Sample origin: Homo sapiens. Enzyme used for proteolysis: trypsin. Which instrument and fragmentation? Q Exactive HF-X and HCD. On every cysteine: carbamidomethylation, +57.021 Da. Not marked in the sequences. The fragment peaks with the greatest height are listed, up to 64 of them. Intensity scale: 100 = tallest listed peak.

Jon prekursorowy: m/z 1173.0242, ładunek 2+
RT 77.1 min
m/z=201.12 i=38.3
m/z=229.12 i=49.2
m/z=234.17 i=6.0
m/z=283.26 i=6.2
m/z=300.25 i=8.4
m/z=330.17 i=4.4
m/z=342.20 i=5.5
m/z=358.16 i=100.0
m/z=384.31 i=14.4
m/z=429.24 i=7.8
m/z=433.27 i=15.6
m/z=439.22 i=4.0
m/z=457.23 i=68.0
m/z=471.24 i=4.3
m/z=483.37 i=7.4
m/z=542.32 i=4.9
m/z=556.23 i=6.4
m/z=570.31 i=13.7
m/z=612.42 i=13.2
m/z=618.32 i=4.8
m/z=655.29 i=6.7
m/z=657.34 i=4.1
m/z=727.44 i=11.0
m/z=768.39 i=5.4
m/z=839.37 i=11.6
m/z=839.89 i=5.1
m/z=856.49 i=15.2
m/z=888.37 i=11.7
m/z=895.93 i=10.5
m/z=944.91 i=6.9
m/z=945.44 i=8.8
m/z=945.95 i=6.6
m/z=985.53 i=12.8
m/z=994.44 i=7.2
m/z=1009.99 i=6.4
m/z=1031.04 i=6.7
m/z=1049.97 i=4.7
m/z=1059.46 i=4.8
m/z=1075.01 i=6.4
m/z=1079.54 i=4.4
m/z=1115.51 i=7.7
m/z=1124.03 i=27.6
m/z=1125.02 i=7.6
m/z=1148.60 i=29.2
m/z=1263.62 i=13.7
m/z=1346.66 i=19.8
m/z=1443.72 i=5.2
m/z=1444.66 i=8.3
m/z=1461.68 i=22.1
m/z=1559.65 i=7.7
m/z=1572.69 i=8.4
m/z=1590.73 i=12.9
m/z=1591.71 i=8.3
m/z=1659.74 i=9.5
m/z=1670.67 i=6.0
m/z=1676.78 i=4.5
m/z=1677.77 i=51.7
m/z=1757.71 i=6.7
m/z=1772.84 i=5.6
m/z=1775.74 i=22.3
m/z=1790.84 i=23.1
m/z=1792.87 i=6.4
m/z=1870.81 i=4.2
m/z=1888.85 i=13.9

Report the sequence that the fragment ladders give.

Precursor neutral mass is 2344.034 Da (m/z 1173.0242, charge state 2+).

y series, C-terminal residue first, counted from water plus a proton (19.018):
y 283.26: +264.24 = a gap, left open
y 384.31: +101.05 = T
y 483.37: +99.06 = V
y 612.42: +129.05 = E
y 727.44: +115.02 = D
y 856.49: +129.05 = E
y 985.53: +129.04 = E
y 1148.60: +163.07 = Y
y 1263.62: +115.02 = D
y 1559.65: +296.03 = a gap, left open
y 1775.74: +216.09 = a mass that would fit D + T, or E + S
Gap between the last y ion and the whole peptide (MH+): 569.30 = a gap, left open

b ions, from the N-terminus, starting at a proton (1.007):
b2 229.12: +228.11 = a mass that would fit D + L/I, or E + V, or M + P
b3 358.16: +129.04 = E
b4 457.23: +99.07 = V
b5 570.31: +113.08 = L/I
b6 657.34: +87.03 = S

From b 657.34, y 1559.65 and the neutral mass: 129.06 = E

These singly charged ions give only part of the sequence: <228.11>EVLSE<296.03>DYEEDEVT<264.24>. L stands for leucine or isoleucine, which have the same mass.

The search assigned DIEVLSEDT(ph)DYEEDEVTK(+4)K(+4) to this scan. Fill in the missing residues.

DI accounts for the 228.11 gap (calc. 228.111).
DT(ph) accounts for the 296.03 gap (calc. 296.041).
K(+4)K(+4) accounts for the 264.24 gap (calc. 264.240).
Total: 2344.033 Da calculated, 2344.034 Da from the precursor.

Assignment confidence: very strong
Identified fragments: 358.16 is b3, 457.23 is b4, 1677.77 is y14-H3PO4, 229.12 is b2, 201.12 is a2, 1148.60 is y9, 1124.03 is p-H3PO4²⁺, 1790.84 is y15-H3PO4, 1775.74 is y14, 1461.68 is y12-H3PO4, 1346.66 is y11-H3PO4, 856.49 is y7, 384.31 is y3, 570.31 is b5, 1263.62 is y10, 612.42 is y5, 1590.73 is y13-H3PO4, 985.53 is y8, 888.37 is y14²⁺, 839.37 is y14-H3PO4²⁺, 727.44 is y6, 895.93 is y15-H3PO4²⁺, 429.24 is a4, 1559.65 is y12, 1115.51 is y18²⁺, 483.37 is y4, 994.44 is y16²⁺, 944.91 is y15²⁺, 1757.71 is y14-H2O, 1009.99 is y17-H3PO4²⁺, 283.26 is y2, 1670.67 is y13-H2O, 234.17 is internal TK(+4), 342.20 is internal IEV, 768.39 is b7-H2O, 542.32 is a5, 1049.97 is y17-H2O²⁺, 330.17 is a3, 1870.81 is y15-H2O, 657.34 is b6, 439.22 is b4-H2O